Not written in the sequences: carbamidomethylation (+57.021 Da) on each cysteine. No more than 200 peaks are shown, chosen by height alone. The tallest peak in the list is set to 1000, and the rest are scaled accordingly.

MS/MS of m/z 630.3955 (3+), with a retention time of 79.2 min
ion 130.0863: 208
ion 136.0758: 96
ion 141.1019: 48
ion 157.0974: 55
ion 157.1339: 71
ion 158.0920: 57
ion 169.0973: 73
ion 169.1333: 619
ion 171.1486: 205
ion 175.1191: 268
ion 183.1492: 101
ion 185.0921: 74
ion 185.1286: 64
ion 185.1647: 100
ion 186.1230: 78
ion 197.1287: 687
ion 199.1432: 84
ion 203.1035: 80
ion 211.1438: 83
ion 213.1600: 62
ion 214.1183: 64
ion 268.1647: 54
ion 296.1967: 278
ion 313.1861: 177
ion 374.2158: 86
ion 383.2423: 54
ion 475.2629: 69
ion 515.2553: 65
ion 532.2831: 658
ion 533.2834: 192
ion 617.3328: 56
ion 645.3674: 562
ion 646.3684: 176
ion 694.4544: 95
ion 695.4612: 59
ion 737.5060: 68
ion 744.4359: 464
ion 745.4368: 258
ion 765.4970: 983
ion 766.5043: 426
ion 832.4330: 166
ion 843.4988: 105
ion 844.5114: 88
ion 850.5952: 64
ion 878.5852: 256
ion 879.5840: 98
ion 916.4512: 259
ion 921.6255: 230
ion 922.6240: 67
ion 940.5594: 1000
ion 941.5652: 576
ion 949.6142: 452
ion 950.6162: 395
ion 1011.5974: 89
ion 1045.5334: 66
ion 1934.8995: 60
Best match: LRTLPLAIAPVVIGTGAAR
Estimated confidence: 0.99
Also possible: none in contention
Modifications: none
Chemical formula: C86H153N25O22
Calculated mass: 1888.1622 Da
Precursor mass error: +1.3 ppm
Intensity explained: 87%
Backbone bonds with an ion: 12 of 18
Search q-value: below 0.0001
Fragment matches:
internal-AP-CO: 141.10
internal-LA-CO: 157.13
y(1)-NH3: 158.09
internal-AP: 169.10
internal-PV-CO: 169.13
internal-VV-CO: 171.15
y(1): 175.12
internal-LP-CO: 183.15
internal-LA: 185.13
internal-VI-CO: 185.16
b(3)++: 186.12
internal-PV: 197.13
internal-VV: 199.14
internal-LP: 211.14
internal-VI: 213.16
internal-APV: 268.16
internal-PVV: 296.20
y(4): 374.22
y(5): 475.26
y(6)-NH3: 515.26
y(6): 532.28
y(6) iso1: 533.28
y(7): 645.37
y(7) iso1: 646.37
b(6): 694.45
b(6) iso1: 695.46
a(7): 737.51
y(8): 744.44
y(8) iso1: 745.44
b(7): 765.50
b(7) iso1: 766.50
y(9): 843.50
b(8): 878.59
b(8) iso1: 879.58
a(9): 921.63
a(9) iso1: 922.62
y(10): 940.56
y(10) iso1: 941.57
b(9): 949.61
b(9) iso1: 950.62
y(11): 1011.60

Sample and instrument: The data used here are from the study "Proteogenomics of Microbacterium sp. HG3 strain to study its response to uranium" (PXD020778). The sample under study is from Microbacterium sp. Recorded for this sample: strain: HG3. Peptides were produced with trypsin as the protease. Mass spectrometer: Q Exactive HF.